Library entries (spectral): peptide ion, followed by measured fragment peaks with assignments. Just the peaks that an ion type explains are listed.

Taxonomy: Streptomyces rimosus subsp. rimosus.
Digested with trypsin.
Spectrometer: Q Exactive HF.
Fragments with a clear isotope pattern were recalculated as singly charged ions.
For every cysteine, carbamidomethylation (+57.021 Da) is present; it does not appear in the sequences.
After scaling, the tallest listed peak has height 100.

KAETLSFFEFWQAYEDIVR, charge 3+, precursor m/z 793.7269
207.1065:3.0% b4-17^2;315.1436:6.2% internal-WQ
387.2717:16.9% y3;408.1410:3.7% internal-YED
424.1855:4.2% internal-FFE;502.3000:15.7% y4
511.2170:2.7% internal-SFFE;630.3492:3.8% b6
631.3430:19.7% y5;759.3987:5.8% b7-18
777.4138:19.1% b7;865.4431:100.0% y7
924.4844:12.6% b8;976.4766:29.2% y8-17
993.5018:45.9% y8;1025.5292:2.6% a9
1035.5167:7.1% b9-18;1053.5265:34.2% b9
1179.5811:21.3% y9;1182.5813:6.8% b10-18
1200.5977:33.8% b10;1326.6525:8.9% y10
1386.6771:5.7% b11
Probability: 0.99

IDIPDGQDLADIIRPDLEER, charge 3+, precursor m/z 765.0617
175.1195:5.3% y1;185.0927:3.0% internal-PD-28
201.1239:4.7% a2;213.0876:4.6% internal-PD
229.1190:10.9% b2;270.1071:1.3% internal-PDG
287.1349:1.6% y2-17;304.1624:7.9% y2
326.1713:1.3% internal-DIP;398.1691:2.0% internal-PDGQ
513.1954:2.3% internal-PDGQD;546.2898:9.2% y4
758.3704:3.9% y6;897.4415:2.2% y7-17
967.4935:2.0% y17-18^2;967.9814:3.1% y17-17^2
1010.5316:1.2% y8-17;1140.6429:11.8% y9
1238.6407:1.2% y10-17;1255.6733:2.3% y10
1326.7046:5.9% y11;1439.7891:17.3% y12
1554.8160:11.5% y13;1665.8534:2.4% y14-17
1682.8785:2.3% y14;1722.8712:1.8% y15-17
1739.8951:43.2% y15;1837.9019:4.0% y16-17
1854.9240:29.2% y16;1933.9597:4.0% y17-18
1951.9768:100.0% y17;2065.0601:6.4% y18
2180.0869:4.3% y19
Probability: 0.99

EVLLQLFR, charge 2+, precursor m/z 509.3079
72.0818:32.3% V immonium;84.0453:7.8% E-18 immonium
86.0974:100.0% L/I immonium;101.0717:5.8% Q immonium
102.0558:5.6% a1;112.0875:2.9% R-17 immonium
120.0815:48.8% F immonium;158.0927:4.4% y1-17
175.1197:24.0% y1;199.1812:7.3% internal-LL-28
201.1242:29.6% a2;211.1078:3.9% b2-18
213.1607:3.0% internal-VL;227.1764:2.5% internal-LL
229.1185:13.5% b2;242.1505:5.0% internal-LQ
305.1608:3.7% y2-17;322.1883:5.9% y2
324.1890:6.0% b3-18;355.2346:2.7% internal-LLQ
435.2742:9.5% y3;546.3089:3.8% y4-17
563.3322:25.8% y4;676.4162:22.7% y5
789.5005:24.7% y6
Probability: 0.99

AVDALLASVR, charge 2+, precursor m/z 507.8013
72.0817:73.7% V immonium;86.0973:100.0% L/I immonium
112.0876:3.5% R-17 immonium;143.1184:69.4% a2
157.1341:4.7% internal-AL-28;158.0929:4.7% y1-17
159.0774:4.7% internal-AS;169.0973:3.9% internal-SV-18
171.1133:31.4% b2;175.1196:42.8% y1
185.1293:5.1% internal-AL;187.0723:5.2% internal-DA
187.1085:16.1% internal-SV;215.1031:7.2% internal-VD
274.1880:10.6% y2;286.1410:24.2% b3
300.1566:8.1% internal-DAL;329.1829:3.8% a4
357.1770:9.2% b4;361.2218:5.9% y3
432.2588:21.9% y4;545.3428:35.5% y5
658.4255:20.0% y6;729.4663:20.4% y7
844.4918:56.8% y8
Probability: 0.99

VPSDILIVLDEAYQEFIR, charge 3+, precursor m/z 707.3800
169.1340:5.4% a2;175.1195:42.5% y1
185.1654:11.1% internal-IV-28;197.1289:7.1% b2
201.0876:5.9% internal-EA;201.1238:10.7% internal-DI-28
213.1604:8.6% internal-IV;217.0828:5.6% internal-DE-28
229.1188:19.8% internal-DI;245.0773:26.0% internal-DE
288.2038:11.5% y2;292.1296:9.1% internal-YQ
300.1211:20.0% internal-PSD;316.1149:6.7% internal-DEA
328.1874:10.6% internal-VLD;358.1614:11.5% internal-LDE
399.1869:6.7% b4;413.2035:23.3% internal-PSDI
435.2727:26.5% y3;484.2794:5.7% a5
512.2738:15.6% b5;526.2889:40.6% internal-PSDIL
564.3163:45.9% y4;597.3649:7.3% a6
625.3593:45.2% b6;639.3745:39.4% internal-PSDILI
675.3495:19.7% y5-17;692.3713:72.7% y5
710.4474:9.5% a7;720.4346:5.4% b7-18
738.4428:80.6% b7;837.5123:31.2% b8
855.4379:100.0% y6;926.4745:58.3% y7
1037.5040:5.3% y8-18;1055.5175:30.5% y8
1065.6217:16.0% b10;1152.5428:7.4% y9-18
1170.5449:60.0% y9;1283.6320:19.9% y10
Probability: 0.99

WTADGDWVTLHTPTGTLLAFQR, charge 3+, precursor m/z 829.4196
175.1192:7.3% y1;239.1140:6.8% internal-HT
260.1399:10.0% a2;270.1248:7.1% b2-18
288.1353:9.1% b2;341.1604:3.8% b3-18
352.1988:4.9% internal-TLH;450.2473:3.8% y3
453.2466:3.9% internal-TLHT;521.2844:7.8% y4
634.3682:8.5% y5;747.4537:4.1% y6
905.5259:7.5% y8;1006.5754:4.0% y9
1007.0331:5.2% y18^2;1103.6233:100.0% y10
1204.6709:41.3% y11;1323.7198:23.3% y12-18
1341.7306:44.7% y12;1454.8116:9.6% y13
1555.8608:22.4% y14;1636.9265:5.4% y15-18
1823.0020:7.3% y16-18;1841.0092:9.5% y16
1995.0513:6.6% y18-18;2110.0798:5.9% y19-18
2128.0867:9.8% y19;2181.1123:11.6% y20-18
2199.1218:21.8% y20;2282.1606:7.6% y21-18
2300.1685:14.3% y21
Probability: 0.99